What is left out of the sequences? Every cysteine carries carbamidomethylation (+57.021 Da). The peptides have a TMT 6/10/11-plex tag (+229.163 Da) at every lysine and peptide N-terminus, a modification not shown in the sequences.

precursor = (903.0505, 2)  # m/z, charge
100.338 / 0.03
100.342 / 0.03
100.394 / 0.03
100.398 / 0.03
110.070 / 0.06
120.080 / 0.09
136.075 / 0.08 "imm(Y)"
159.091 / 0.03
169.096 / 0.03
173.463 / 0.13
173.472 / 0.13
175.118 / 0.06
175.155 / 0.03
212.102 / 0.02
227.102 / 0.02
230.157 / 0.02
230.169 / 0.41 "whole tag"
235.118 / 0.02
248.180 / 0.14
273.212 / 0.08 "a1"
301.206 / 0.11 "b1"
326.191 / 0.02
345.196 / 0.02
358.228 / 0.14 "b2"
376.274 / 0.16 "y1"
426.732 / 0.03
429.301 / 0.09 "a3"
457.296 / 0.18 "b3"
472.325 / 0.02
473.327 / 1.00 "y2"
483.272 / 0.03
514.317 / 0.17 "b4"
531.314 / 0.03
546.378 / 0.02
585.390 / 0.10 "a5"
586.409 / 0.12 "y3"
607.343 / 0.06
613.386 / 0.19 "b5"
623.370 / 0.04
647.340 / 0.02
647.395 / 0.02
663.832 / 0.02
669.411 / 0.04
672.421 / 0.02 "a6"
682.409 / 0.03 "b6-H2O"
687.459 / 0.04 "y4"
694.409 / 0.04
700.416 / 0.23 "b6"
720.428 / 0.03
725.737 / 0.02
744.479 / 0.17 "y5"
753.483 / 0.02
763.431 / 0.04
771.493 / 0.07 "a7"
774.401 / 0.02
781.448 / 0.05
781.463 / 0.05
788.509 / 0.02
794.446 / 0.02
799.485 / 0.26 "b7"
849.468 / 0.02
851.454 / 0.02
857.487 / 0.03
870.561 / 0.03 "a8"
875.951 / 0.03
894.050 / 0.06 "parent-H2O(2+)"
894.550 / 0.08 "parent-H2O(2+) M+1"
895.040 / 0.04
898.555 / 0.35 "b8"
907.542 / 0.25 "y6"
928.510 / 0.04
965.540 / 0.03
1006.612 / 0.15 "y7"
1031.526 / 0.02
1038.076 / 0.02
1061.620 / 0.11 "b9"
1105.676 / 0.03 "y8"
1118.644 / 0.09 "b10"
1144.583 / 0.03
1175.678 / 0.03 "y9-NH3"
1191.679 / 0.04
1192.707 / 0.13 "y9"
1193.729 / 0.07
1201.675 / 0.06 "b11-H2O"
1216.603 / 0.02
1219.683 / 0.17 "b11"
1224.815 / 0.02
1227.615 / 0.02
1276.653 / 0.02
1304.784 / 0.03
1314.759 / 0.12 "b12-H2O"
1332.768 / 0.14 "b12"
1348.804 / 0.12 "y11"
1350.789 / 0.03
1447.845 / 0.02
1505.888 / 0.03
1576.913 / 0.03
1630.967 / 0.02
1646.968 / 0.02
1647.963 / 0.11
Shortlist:
- AGVGVSVVYGTLPK (confidence 99%)
Modifications: only the fixed ones
Chemical formula: C78[13C]8H143N17[15N]2O22
Precursor mass error: +0.0 ppm
Bond coverage: 13 of 13
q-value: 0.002
Precursor neutral mass: 1804.086 Da
Stretches of unproven order: none

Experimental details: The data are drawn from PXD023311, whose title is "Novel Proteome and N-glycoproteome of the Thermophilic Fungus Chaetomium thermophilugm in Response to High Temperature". The analysed material came from Thermochaetoides thermophila. The sample: strain: CGMCC 3.17990; material: mycelium; medium: CCM medium; time: 3 days growth; temperature: 30, 50 and 55 °C mixed in one TMT set; fraction: 9. Proteins were digested with trypsin. Instrument: Q Exactive Plus; fragmentation: HCD.